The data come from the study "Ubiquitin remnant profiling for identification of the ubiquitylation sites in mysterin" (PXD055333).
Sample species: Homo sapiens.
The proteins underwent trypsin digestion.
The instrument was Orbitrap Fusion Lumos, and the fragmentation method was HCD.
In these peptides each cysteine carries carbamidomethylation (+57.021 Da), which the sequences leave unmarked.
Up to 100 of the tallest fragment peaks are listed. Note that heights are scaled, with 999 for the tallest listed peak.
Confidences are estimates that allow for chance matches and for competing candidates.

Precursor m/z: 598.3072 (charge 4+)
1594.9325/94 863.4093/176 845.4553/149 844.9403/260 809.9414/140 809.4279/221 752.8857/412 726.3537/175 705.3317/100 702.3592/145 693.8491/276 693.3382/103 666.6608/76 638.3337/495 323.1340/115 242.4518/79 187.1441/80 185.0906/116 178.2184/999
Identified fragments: 726.3537 (y6); 863.4093 (y7 +H); 638.3337 (y10^2 +GK[GG]L); 702.3592 (y11^2 +Q); 752.8857 (y12^2 +T); 809.4279 (y13^2 +L); 844.9403 (y14^2 +A); 693.8491 (y11-NH3^2)
Peptide: ETQETLALTQGK[GG]LHEVGHER (prob. 90%)
Modified residues: a diglycine remnant of ubiquitin on K12 | Chemical formula: C100H164N32O36 | Error: +0.5 ppm | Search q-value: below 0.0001 | Protein's organism: Homo sapiens | Neutral mass: 2389.200 Da